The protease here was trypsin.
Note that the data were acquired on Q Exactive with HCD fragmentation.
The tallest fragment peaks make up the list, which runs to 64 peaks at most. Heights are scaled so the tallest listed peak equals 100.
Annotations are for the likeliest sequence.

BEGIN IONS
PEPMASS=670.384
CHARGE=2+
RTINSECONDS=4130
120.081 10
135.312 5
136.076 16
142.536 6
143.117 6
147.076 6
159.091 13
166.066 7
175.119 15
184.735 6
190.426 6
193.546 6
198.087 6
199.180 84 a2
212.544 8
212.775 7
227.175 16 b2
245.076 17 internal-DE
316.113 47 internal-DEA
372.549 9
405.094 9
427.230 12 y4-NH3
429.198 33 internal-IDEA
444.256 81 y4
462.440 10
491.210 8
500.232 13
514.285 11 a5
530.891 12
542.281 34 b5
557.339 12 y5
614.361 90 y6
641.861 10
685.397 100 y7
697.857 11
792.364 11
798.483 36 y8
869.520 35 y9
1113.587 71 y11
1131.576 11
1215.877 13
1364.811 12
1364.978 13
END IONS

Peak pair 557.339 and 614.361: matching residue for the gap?
The match is glycine (G): gap 57.022, residue mass 57.021.

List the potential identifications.
* LIDEALAGLPTRA (99%)

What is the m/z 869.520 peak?
Peak at m/z 869.520, assigned y9: the last 9 residues (ALAGLPTRA), charge 1+.

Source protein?
2-oxoglutarate dehydrogenase E1 component (THSYN_28440, A0A2K8UG22), residues 954 to 966.

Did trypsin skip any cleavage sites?
1, after R12.